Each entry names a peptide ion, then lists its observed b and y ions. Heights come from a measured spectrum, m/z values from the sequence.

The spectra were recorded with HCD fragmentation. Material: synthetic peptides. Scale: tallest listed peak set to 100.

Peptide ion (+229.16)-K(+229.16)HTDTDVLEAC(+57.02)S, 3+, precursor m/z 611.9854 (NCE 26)
mz 106.050 intensity 2 y1, mz 266.081 intensity 32 y2, mz 337.118 intensity 7 y3, mz 466.160 intensity 1 y4, mz 470.784 intensity 5 b4++
mz 578.822 intensity 26 b6++, mz 628.356 intensity 61 b7++, mz 684.898 intensity 54 b8++, mz 749.419 intensity 100 b9++, mz 784.938 intensity 73 b10++
mz 864.953 intensity 2 b11++

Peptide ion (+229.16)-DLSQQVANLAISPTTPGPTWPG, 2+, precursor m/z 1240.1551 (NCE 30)
mz 173.092 intensity 8 y2, mz 345.197 intensity 6 b1, mz 359.171 intensity 10 y3, mz 458.281 intensity 5 b2, mz 557.272 intensity 15 y5
mz 673.372 intensity 5 b4, mz 711.346 intensity 100 y7, mz 801.430 intensity 14 b5, mz 812.394 intensity 12 y8, mz 900.499 intensity 26 b6
mz 971.536 intensity 21 b7, mz 1010.494 intensity 22 y10, mz 1085.579 intensity 20 b8, mz 1097.526 intensity 33 y11, mz 1198.663 intensity 48 b9
mz 1269.700 intensity 62 b10, mz 1382.784 intensity 70 b11, mz 1469.816 intensity 49 b12, mz 1768.964 intensity 14 b15

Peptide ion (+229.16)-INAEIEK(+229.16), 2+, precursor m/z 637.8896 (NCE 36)
mz 343.254 intensity 76 b1, mz 376.276 intensity 73 y1, mz 457.297 intensity 51 b2, mz 505.318 intensity 48 y2, mz 528.334 intensity 26 b3
mz 618.402 intensity 54 y3, mz 657.377 intensity 74 b4, mz 747.445 intensity 32 y4, mz 770.461 intensity 40 b5, mz 818.482 intensity 54 y5
mz 899.504 intensity 43 b6, mz 932.525 intensity 100 y6